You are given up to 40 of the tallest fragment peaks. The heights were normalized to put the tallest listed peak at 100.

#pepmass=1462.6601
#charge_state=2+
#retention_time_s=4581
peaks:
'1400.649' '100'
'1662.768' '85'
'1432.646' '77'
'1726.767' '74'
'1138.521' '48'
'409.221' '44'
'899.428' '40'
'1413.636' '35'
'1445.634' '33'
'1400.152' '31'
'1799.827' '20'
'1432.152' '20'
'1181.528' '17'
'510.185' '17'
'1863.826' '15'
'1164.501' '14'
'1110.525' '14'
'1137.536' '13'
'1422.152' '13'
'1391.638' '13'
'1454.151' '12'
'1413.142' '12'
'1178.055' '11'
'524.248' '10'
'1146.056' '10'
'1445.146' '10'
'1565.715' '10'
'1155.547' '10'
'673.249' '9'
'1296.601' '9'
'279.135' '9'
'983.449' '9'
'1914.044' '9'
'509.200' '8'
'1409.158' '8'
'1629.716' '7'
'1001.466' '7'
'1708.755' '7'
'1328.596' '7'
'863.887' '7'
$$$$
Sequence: no peptide assigned

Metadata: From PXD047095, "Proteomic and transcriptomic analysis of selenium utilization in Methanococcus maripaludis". The specimen is from Methanococcus maripaludis. Conditions of this sample: strain: JJ (DSM 2067); genome: CP026606; material: cells; medium: McSe medium. Digestion was done with trypsin. Precursors were fragmented using HCD; instrument: Q Exactive.